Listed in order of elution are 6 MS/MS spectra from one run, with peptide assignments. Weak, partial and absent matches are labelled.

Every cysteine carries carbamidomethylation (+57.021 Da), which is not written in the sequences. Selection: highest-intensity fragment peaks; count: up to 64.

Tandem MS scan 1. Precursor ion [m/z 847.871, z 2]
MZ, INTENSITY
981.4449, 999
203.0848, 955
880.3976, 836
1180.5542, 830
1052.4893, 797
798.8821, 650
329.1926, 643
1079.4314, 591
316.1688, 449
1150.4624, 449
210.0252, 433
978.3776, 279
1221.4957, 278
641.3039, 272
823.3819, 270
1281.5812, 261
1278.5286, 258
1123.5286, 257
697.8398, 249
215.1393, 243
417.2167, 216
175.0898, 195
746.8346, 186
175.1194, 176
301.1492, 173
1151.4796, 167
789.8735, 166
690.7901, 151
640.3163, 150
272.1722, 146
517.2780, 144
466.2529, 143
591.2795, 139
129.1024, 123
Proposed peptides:
  MALTGAATGNS(+79.97)SSHGPR - very likely, 90%
Chemical formula: C64H108N23O27PS | Share of listed intensity explained: 89%
Ions assigned: 175.0898 = a(2), 175.1194 = y(1), 203.0848 = b(2), 215.1393 = int. LT, 272.1722 = y(2), 301.1492 = int. TGAA, 316.1688 = b(3), 329.1926 = y(3), 417.2167 = b(4), 466.2529 = y(4), 640.3163 = y(6), 641.3039 = y(14)-H3PO4++, 697.8398 = y(15)-H3PO4++, 746.8346 = y(15)++, 798.8821 = prec-H3PO4++, 823.3819 = y(8)-H3PO4, 880.3976 = y(9)-H3PO4, 978.3776 = y(9), 981.4449 = y(10)-H3PO4, 1052.4893 = y(11)-H3PO4, 1079.4314 = y(10), 1123.5286 = y(12)-H3PO4, 1150.4624 = y(11), 1180.5542 = y(13)-H3PO4, 1221.4957 = y(12), 1278.5286 = y(13), 1281.5812 = y(14)-H3PO4

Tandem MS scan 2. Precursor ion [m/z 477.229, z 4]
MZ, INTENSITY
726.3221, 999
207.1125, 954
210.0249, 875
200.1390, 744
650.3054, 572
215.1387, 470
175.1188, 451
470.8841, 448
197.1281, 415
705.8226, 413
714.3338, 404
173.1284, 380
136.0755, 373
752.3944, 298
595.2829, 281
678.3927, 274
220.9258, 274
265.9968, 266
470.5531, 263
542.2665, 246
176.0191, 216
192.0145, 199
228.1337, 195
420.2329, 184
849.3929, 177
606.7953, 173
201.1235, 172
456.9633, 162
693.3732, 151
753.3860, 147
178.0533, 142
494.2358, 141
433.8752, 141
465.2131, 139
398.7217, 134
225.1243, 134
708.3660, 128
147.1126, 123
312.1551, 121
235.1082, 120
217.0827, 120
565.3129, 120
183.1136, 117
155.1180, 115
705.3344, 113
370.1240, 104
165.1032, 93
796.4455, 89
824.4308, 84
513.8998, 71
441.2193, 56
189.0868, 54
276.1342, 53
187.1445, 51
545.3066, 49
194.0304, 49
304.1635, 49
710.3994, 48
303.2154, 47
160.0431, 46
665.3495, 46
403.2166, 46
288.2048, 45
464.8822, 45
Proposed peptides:
  ELSFQSEEDRKNHER via the M+2 peak - near certain, 99%
Chemical formula: C78H122N26O30 | Share of listed intensity explained: 25%
Ions assigned: 175.1188 = y(1), 215.1387 = a(2), 225.1243 = b(2)-H2O, 304.1635 = y(2), 312.1551 = b(3)-H2O, 420.2329 = y(6)++, 433.8752 = y(10)+++, 441.2193 = y(3), 542.2665 = y(8)++, 606.7953 = y(9)++, 650.3054 = y(10)++, 665.3495 = y(5)-H2O, 705.3344 = y(11)-H2O++, 705.8226 = y(11)-NH3++, 714.3338 = y(11)++

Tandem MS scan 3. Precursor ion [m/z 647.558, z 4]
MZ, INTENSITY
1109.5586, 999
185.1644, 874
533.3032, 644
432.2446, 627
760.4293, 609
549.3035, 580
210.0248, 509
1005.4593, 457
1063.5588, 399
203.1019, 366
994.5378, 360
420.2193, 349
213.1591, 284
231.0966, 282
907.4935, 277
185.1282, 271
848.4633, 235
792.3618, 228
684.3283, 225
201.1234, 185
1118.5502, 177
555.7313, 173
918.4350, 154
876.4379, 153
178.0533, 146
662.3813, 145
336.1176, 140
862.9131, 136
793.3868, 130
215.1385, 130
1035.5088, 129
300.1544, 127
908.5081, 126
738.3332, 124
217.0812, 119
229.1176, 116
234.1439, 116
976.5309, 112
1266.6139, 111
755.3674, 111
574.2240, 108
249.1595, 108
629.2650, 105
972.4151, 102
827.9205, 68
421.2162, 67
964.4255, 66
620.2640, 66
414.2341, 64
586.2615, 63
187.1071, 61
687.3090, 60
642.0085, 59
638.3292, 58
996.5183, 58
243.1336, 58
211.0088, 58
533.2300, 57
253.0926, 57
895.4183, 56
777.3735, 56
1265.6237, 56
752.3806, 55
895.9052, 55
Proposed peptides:
  VLYGDLHNN(+0.98)GHTFISYAHDPTSK - likely, 75%
  VLYGDLHN(+0.98)NGHTFISYAHDPTSK - long shot, 15%
The site of the modification is ambiguous.
Ions assigned for the leading candidate: 185.1644 = a(2), 213.1591 = b(2), 234.1439 = y(2), 336.1176 = int. YGD, 414.2341 = y(4)-H2O, 432.2446 = y(4), 684.3283 = y(6), 738.3332 = y(7)-NH3, 755.3674 = y(7), 792.3618 = y(21)+++, 895.4183 = y(16)++, 918.4350 = y(8), 1005.4593 = y(9), 1118.5502 = y(10), 1265.6237 = y(11)

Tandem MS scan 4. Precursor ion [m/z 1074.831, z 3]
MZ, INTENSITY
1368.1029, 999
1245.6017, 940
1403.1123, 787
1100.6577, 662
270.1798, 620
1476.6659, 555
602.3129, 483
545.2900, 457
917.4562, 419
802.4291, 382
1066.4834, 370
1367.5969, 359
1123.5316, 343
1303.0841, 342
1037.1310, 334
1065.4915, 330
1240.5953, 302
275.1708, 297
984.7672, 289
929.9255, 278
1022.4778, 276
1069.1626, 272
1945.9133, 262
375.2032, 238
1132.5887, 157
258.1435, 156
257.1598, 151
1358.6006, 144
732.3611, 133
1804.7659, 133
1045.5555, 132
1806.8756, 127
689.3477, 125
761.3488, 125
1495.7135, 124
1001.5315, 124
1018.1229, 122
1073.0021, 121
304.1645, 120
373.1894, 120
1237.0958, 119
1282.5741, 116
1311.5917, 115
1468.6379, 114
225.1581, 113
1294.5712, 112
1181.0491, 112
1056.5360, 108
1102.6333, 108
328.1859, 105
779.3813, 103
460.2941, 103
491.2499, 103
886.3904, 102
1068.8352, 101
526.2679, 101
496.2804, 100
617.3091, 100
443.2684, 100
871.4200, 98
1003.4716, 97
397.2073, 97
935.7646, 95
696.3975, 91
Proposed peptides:
  IGVFAEDEDTTGKSYSGREFDDLSPTEQK via the M+1 peak - near certain, 99%
Chemical formula: C138H209N35O54 | Share of listed intensity explained: 55%
Ions assigned: 257.1598 = y(2)-H2O, 258.1435 = y(2)-NH3, 270.1798 = b(3), 275.1708 = y(2), 304.1645 = int. GVF, 375.2032 = int. GVFA, 602.3129 = y(5), 689.3477 = y(6), 732.3611 = b(7), 761.3488 = y(13)++, 802.4291 = y(7), 917.4562 = y(8), 929.9255 = y(16)++, 984.7672 = y(26)+++, 1022.4778 = y(18)++, 1068.8352 = prec-NH3+++, 1069.1626 = prec-NH3+++ isotope, 1073.0021 = y(19)++, 1123.5316 = y(20)++, 1181.0491 = y(21)++, 1294.5712 = y(23)-NH3++, 1303.0841 = y(23)++, 1358.6006 = y(24)-H2O++, 1367.5969 = y(24)++, 1368.1029 = y(24)++ isotope, 1403.1123 = y(25)++, 1476.6659 = y(26)++

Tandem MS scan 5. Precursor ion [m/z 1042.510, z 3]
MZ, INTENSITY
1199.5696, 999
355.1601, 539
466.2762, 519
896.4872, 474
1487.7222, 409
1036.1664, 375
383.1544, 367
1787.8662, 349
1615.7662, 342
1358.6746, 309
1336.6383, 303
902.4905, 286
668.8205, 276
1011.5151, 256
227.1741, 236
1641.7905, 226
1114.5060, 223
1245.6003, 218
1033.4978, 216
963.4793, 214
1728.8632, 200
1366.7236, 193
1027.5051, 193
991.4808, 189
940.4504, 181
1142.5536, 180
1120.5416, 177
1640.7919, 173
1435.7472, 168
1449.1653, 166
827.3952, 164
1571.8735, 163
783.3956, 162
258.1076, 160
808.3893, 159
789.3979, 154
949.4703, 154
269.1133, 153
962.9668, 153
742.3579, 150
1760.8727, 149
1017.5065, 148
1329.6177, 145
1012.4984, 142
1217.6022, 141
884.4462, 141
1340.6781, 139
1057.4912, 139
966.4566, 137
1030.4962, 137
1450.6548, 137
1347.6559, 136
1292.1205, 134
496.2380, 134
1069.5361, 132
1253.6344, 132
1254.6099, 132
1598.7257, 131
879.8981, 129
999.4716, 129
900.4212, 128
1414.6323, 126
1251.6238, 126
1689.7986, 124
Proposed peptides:
  LIAEDVQDRNVLCNFHGMDLTTDKYR via the M+2 peak - very likely, 90%
Chemical formula: C133H211N39O44S2 | Share of listed intensity explained: 47%
Ions assigned: 227.1741 = b(2), 466.2762 = y(3), 668.8205 = y(11)++, 742.3579 = y(12)++, 783.3956 = y(6), 884.4462 = b(8), 896.4872 = y(7), 962.9668 = b(16)++, 991.4808 = b(17)++, 1011.5151 = y(8), 1033.4978 = y(17)-H2O++, 1036.1664 = prec-NH3+++, 1114.5060 = b(19)++, 1120.5416 = y(18)++, 1142.5536 = y(9), 1199.5696 = y(10), 1253.6344 = b(11), 1329.6177 = b(23)++, 1336.6383 = y(11), 1366.7236 = b(12), 1449.1653 = y(24)++, 1640.7919 = b(14), 1641.7905 = b(14) isotope, 1787.8662 = b(15)

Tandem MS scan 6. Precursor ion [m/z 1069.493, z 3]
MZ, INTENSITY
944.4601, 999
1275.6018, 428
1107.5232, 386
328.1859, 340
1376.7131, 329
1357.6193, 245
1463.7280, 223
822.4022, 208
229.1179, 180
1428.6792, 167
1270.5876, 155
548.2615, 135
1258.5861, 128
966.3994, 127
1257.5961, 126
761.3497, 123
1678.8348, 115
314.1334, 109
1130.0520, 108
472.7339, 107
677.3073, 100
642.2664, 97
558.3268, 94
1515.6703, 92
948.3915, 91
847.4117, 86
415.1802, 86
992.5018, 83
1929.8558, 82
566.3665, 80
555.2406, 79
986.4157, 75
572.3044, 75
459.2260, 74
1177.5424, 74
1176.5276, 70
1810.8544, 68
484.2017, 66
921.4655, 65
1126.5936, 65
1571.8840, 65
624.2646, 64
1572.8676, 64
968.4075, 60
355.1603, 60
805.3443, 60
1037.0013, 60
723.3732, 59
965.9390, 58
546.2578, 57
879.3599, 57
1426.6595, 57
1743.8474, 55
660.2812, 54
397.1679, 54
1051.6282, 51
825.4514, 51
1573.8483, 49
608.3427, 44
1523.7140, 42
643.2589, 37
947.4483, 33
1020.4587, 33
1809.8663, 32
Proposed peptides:
  FN(+0.98)GTGQCLSPLVPTDTSASYYPGIEGCGVR via the M+2 peak - very likely, 85%
Chemical formula: C138H210N36O48S2 | Share of listed intensity explained: 48%
Ions assigned: 314.1334 = int. PTD, 415.1802 = int. PTDT, 472.7339 = y(9)++, 548.2615 = y(5), 660.2812 = y(6)-NH3, 677.3073 = y(6), 847.4117 = y(8), 879.3599 = b(8), 944.4601 = y(9), 948.3915 = b(9)-H2O, 966.3994 = b(9), 1107.5232 = y(10), 1176.5276 = b(11), 1257.5961 = b(12)-H2O, 1258.5861 = b(12)-NH3, 1270.5876 = y(11), 1275.6018 = b(12), 1357.6193 = y(12), 1515.6703 = y(14), 1929.8558 = y(18)

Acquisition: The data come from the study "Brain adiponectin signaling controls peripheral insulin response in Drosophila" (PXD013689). The specimen is from Drosophila melanogaster. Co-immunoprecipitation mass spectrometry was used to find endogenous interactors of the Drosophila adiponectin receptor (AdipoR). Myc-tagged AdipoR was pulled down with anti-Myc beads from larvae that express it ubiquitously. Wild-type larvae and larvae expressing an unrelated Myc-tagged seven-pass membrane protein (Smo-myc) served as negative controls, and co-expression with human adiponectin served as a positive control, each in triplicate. Sample details: material: whole larvae lysate; extract: anti-Myc immunoprecipitation. The protease used was trypsin. The experiment used Q Exactive as its mass spectrometer.